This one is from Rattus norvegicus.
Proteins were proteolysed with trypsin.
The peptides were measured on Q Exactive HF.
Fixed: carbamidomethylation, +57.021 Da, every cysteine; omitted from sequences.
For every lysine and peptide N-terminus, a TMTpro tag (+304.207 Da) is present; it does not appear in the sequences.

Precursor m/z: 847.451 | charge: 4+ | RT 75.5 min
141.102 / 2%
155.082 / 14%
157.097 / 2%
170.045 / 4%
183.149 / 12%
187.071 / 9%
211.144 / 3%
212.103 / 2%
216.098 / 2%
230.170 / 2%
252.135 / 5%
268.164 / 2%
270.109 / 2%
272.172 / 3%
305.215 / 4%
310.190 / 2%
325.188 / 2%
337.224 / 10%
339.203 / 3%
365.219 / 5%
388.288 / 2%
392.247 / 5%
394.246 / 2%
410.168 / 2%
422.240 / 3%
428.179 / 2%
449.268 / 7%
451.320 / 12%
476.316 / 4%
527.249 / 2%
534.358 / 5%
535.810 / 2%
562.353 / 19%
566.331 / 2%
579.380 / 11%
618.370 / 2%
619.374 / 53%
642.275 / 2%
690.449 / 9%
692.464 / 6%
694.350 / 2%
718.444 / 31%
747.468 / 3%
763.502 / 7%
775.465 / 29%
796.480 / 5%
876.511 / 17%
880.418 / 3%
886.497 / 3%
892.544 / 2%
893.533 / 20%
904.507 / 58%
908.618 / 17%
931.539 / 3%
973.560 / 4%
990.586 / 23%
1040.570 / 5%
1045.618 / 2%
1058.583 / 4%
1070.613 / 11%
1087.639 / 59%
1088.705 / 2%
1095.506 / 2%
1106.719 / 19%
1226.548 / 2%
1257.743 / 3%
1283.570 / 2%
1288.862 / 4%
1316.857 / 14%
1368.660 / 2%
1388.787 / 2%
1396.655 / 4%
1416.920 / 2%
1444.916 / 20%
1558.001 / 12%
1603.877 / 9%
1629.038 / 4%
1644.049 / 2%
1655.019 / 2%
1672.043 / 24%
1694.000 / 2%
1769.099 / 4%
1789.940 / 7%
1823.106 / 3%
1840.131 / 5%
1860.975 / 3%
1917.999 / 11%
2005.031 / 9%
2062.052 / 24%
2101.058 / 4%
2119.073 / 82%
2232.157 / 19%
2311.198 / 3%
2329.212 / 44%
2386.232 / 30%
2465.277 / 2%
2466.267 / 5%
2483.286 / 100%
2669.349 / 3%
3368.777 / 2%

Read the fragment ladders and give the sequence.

Precursor m/z 847.451 at 4+ works out to 3385.775 Da neutral mass.

The y ions, taken from the C-terminus, build up from water plus a proton (19.018):
y2 272.172: +253.154 = a gap that may be P + R (this step gives no order)
y(n) 796.480: +524.308 = a gap, not read here
y(n) 893.533: +97.053 = P
y(n) 990.586: +97.053 = P
y(n) 1087.639: +97.053 = P
y(n) 1257.743: +170.104 = a gap that may be A + V, or G + L/I (this step gives no order)
y(n) 1388.787: +131.044 = M
y(n) 1603.877: +215.090 = a gap that may be N + T, or Q + S (this step gives no order)
y(n) 1789.940: +186.063 = a gap that may be W, or A + D, or E + G (this step gives no order)
y(n) 1860.975: +71.035 = A
y(n) 1917.999: +57.024 = G
y(n) 2005.031: +87.032 = S
y(n) 2062.052: +57.021 = G
y(n) 2119.073: +57.021 = G
y(n) 2232.157: +113.084 = L/I
y(n) 2329.212: +97.055 = P
y(n) 2386.232: +57.020 = G
y(n) 2483.286: +97.054 = P
y(n) 2669.349: +186.063 = a gap that may be W, or A + D, or E + G (this step gives no order)
From the end of the y ladder to the whole peptide (MH+): 717.43 = a gap, not read here

b series (read from the N-terminus; start 1.007, a proton):
b1 392.247: +391.240 = S with the terminal +304.21
b2 449.268: +57.021 = G
b3 562.353: +113.085 = L/I
b4 619.374: +57.021 = G
b5 718.444: +99.070 = V
b6 775.465: +57.021 = G
b7 904.507: +129.042 = E
b9 1058.583: +154.076 = a gap that may be G + P (this step gives no order)

Putting the steps together: SGLGVGEPGPLGGSGA{186.063}{215.090}M{170.104}PPP{524.308}{253.154}. This is not a full sequence. L is written for L/I.

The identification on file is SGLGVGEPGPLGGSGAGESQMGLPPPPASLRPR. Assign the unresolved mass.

Gap 186.063 -> GE (186.064)
Gap 215.090 -> SQ (215.091)
Gap 170.104 -> GL (170.106)
Gap 524.308 -> PASLR (524.307)
Gap 253.154 -> PR (253.154)
The whole peptide comes to 3385.774 Da, against 3385.775 measured.

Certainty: very high, 99%
Fragment matches:
m/z 155.082: int. PG
m/z 157.097: int. GV
m/z 183.149: int. PL-CO
m/z 187.071: int. GE
m/z 211.144: int. PL
m/z 216.098: int. SQ
m/z 252.135: int. PGP
m/z 268.164: int. GPL
m/z 272.172: y2+
m/z 305.215: cleaved tag
m/z 325.188: int. GPLG
m/z 365.219: int. PGPL
m/z 392.247: b1+
m/z 422.240: int. PGPLG
m/z 449.268: b2+
m/z 534.358: a3+
m/z 535.810: y10-NH3++
m/z 562.353: b3+
m/z 619.374: b4+
m/z 690.449: a5+
m/z 718.444: b5+
m/z 747.468: a6+
m/z 775.465: b6+
m/z 796.480: y7+
m/z 876.511: y8-NH3+
m/z 886.497: b7-H2O+
m/z 893.533: y8+
m/z 904.507: b7+
m/z 973.560: y9-NH3+
m/z 990.586: y9+
m/z 1040.570: b9-H2O+
m/z 1058.583: b9+
m/z 1070.613: y10-NH3+
m/z 1087.639: y10+
m/z 1257.743: y12+
m/z 1388.787: y13+
m/z 1603.877: y15+
m/z 1789.940: y17+
m/z 1860.975: y18+
m/z 1917.999: y19+
m/z 2005.031: y20+
m/z 2062.052: y21+
m/z 2101.058: y22-H2O+
m/z 2119.073: y22+
m/z 2232.157: y23+
m/z 2311.198: y24-H2O+
m/z 2329.212: y24+
m/z 2386.232: y25+
m/z 2465.277: y26-H2O+
m/z 2466.267: y26-NH3+
m/z 2483.286: y26+
m/z 2669.349: y28+